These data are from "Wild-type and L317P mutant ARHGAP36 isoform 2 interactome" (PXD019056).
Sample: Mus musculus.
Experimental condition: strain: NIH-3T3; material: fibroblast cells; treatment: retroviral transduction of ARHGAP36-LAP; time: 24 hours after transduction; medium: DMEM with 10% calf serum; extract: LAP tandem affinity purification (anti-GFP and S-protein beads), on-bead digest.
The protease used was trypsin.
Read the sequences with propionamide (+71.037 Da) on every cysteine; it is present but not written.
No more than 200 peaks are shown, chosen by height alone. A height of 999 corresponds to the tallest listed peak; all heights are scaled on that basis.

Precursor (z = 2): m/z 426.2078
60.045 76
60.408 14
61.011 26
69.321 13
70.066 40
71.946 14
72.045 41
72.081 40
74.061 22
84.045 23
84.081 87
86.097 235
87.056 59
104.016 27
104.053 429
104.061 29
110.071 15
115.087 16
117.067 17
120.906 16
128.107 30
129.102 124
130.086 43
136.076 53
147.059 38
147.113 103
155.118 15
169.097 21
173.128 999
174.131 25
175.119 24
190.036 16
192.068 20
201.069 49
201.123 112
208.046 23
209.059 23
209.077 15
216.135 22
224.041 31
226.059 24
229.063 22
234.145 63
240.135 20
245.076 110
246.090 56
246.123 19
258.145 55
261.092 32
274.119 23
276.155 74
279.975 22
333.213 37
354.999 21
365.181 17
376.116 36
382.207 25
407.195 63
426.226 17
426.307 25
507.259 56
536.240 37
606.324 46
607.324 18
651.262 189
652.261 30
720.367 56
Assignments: 147.113 y_1 +K, 234.145 y_2 +S, 333.213 y_3 +V, 507.259 y_4 +C, 606.324 y_5 +V, 720.367 y_6 +N, 246.090 b_2 +MN, 129.102 y_1-H2O, 130.086 y_1-NH3, 216.135 y_2-H2O, 229.063 b_2-NH3, 60.045 imm S, 72.081 imm V, 84.081 imm K-NH3, 87.056 imm N, 104.053 imm M, 607.324 y_5 iso1
Possible identities:
1. MNVCVSK, probability 99%
Modifications: only the fixed ones | Monoisotopic mass: 850.4041 Da | Precursor mass error: -3.6 ppm | Explained intensity: 32% | Bonds covered: 6 of 6 | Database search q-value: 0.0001 | Organism: Mus musculus | Precursor neutral mass: 850.401 Da | Order taken from the database: none